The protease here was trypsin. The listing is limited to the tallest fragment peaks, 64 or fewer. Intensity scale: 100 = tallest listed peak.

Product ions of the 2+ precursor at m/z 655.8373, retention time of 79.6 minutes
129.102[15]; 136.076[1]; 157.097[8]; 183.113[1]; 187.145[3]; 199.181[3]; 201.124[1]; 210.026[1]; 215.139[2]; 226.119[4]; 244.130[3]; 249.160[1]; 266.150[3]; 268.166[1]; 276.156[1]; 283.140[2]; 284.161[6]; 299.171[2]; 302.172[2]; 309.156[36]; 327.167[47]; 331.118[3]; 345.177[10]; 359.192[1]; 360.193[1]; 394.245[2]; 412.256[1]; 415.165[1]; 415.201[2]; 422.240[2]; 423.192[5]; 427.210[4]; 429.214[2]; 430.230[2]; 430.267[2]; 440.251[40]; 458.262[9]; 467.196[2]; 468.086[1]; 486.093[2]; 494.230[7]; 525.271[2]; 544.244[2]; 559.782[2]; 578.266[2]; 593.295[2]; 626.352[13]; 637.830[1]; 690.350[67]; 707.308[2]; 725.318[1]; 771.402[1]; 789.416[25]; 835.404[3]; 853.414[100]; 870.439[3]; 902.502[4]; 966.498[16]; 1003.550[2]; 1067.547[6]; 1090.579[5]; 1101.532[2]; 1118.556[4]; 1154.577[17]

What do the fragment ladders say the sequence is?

Charge 2+ and m/z 655.8373 put the neutral mass of the precursor at 1309.660 Da.

y ladder (C-terminus first), start = water + proton (19.018):
y2 276.156: +257.138 = a gap that may be E + K, or R + T (this step gives no order)
y3 423.192: +147.036 = M(+15.99)
y4 494.230: +71.038 = A
y5 593.295: +99.065 = V
y6 690.350: +97.055 = P
y7 853.414: +163.064 = Y
y8 966.498: +113.084 = L/I
y9 1067.547: +101.049 = T
y10 1154.577: +87.030 = S
Delta mass, final y ion to intact peptide (MH+): 156.09 = a gap that may be R, or G + V (this step gives no order)

The b ladder begins at 1.007 (a proton) and is read from the N-terminus:
b ion 157.097: +156.090 = a gap that may be R, or G + V (this step gives no order)
b ion 244.130: +87.033 = S
b ion 345.177: +101.047 = T
b ion 458.262: +113.085 = L/I

From these steps alone: <gap 156.090>STLYPVAM(ox)<gap 257.138>. Mass does not tell L from I, so L stands for either.

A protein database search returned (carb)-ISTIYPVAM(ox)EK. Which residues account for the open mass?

(carb)-I accounts for the 156.090 gap (calc. 156.090).
EK accounts for the 257.138 gap (calc. 257.138).
The whole peptide comes to 1309.659 Da, against 1309.660 measured.

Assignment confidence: 0.90
What each peak is: 276.156 y2, 423.192 y3, 494.230 y4, 593.295 y5, 690.350 y6, 853.414 y7, 427.210 y7++, 966.498 y8, 1067.547 y9, 1154.577 y10, 157.097 b1, 244.130 b2, 345.177 b3, 458.262 b4, 359.192 y3-CH4SO, 430.230 y4-CH4SO, 626.352 y6-CH4SO, 789.416 y7-CH4SO, 835.404 y7-H2O, 902.502 y8-CH4SO, 1003.550 y9-CH4SO, 525.271 y9-H2O++, 1090.579 y10-CH4SO, 226.119 b2-H2O, 327.167 b3-H2O, 440.251 b4-H2O, 129.102 a1, 430.267 a4, 187.145 int(TI-CO), 215.139 int(TI), 268.166 int(PVA), 284.161 int(STI-H2O), 302.172 int(STI), 360.193 int(YPV), 415.201 int(PVAM(ox)), 544.244 int(PVAM(ox)E), 136.076 Imm-Y